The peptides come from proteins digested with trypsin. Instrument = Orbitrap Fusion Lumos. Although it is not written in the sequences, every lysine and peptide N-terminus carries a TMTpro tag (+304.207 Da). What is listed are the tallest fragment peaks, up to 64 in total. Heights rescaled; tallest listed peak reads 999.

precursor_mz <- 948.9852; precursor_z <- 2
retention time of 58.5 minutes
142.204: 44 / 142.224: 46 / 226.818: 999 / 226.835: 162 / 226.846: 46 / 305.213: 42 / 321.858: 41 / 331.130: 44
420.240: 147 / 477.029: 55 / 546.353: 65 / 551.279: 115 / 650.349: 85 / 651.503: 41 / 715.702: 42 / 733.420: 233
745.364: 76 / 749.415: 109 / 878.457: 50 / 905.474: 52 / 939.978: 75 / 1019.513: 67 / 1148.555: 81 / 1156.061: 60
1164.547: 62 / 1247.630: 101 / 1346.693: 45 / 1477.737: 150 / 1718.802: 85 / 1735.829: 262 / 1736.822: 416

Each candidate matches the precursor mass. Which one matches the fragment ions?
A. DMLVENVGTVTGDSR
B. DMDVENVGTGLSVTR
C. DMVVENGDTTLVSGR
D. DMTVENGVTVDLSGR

C fits best. Series b and y, matched ions: 4 for A, 6 for B, 13 for C and 4 for D.

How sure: 99%
Annotated peaks: 733.42 = y7, 1477.74 = y14, 420.24 = b1, 551.28 = b2, 749.42 = b4, 1247.63 = y12, 650.35 = b3, 1148.56 = y11, 939.98 = precursor-H2O^2+, 1019.51 = y10, 1164.55 = b8, 905.47 = y9, 878.46 = b5, 1346.69 = y13, 305.21 = intact tag